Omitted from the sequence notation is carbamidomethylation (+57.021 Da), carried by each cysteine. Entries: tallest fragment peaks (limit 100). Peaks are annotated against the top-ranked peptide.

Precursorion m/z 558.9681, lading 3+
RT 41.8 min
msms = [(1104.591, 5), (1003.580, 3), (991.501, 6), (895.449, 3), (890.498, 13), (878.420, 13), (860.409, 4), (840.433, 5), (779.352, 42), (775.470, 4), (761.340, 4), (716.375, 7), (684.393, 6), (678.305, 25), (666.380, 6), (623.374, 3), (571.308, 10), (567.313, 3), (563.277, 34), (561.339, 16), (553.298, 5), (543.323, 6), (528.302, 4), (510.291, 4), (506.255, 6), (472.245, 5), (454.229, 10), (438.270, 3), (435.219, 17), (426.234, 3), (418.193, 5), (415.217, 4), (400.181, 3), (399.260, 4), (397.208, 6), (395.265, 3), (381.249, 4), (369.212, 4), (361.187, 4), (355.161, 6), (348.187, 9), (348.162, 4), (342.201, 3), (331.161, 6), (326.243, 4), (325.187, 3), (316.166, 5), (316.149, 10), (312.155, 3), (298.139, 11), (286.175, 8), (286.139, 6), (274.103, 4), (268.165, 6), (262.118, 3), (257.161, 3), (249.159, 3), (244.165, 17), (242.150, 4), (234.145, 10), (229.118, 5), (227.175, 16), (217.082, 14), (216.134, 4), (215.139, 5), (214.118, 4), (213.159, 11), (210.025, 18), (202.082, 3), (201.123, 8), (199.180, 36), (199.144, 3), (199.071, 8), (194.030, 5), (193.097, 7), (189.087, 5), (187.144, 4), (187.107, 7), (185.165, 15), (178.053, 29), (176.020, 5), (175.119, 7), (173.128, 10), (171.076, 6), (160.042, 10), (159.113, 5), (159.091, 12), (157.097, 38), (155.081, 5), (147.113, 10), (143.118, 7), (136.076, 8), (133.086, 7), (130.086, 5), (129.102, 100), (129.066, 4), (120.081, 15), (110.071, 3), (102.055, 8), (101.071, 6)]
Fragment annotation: {"147.113": "y1 +K", "234.145": "y2 +S", "348.187": "y3 +N", "435.219": "y4 +S", "506.255": "y5 +A", "563.277": "y6 +G", "678.305": "y7 +D", "779.352": "y8 +T", "878.420": "y9 +V", "991.501": "y10 +L", "1104.591": "y11 +I", "157.097": "b2 +GV", "286.139": "b3 +E", "571.308": "b6 +SVV", "684.393": "b7 +I", "130.086": "y1-NH3", "216.134": "y2-H2O", "331.161": "y3-NH3", "418.193": "y4-NH3", "761.340": "y8-H2O", "860.409": "y9-H2O", "355.161": "b4-H2O", "454.229": "b5-H2O", "666.380": "b7-H2O", "129.102": "a2", "553.298": "precursor-NH3^3", "101.071": "int(GA-CO)", "129.066": "int(GA)", "159.113": "int(SV-CO)", "173.128": "int(VT-CO)", "185.165": "int(VI-CO)", "187.107": "int(SV)", "189.087": "int(ES-CO)", "199.071": "int(ES-H2O)", "199.144": "int(VV)", "199.180": "int(IL-CO)", "201.123": "int(VT)", "202.082": "int(SN)", "213.159": "int(VI)", "217.082": "int(ES)", "227.175": "int(IL)", "229.118": "int(VE)", "268.165": "int(SVV-H2O)", "274.103": "int(TDG)", "286.175": "int(SVV)", "298.139": "int(VES-H2O)", "316.149": "int(VES)", "326.243": "int(VIL)", "399.260": "int(SVVI)", "415.217": "int(VESV)", "102.055": "immonium E"}
Peptide: GVESVVILVTDGASNSK
ID confidence: 99%
PTMs: none | Elemental formula: C71H123N19O27 | Intensity explained: 66% | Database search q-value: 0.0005

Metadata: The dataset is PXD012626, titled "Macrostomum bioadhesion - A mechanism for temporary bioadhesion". Species of origin: Macrostomum lignano. Cleavage enzyme: trypsin. Spectra from Q Exactive, fragmentation method HCD.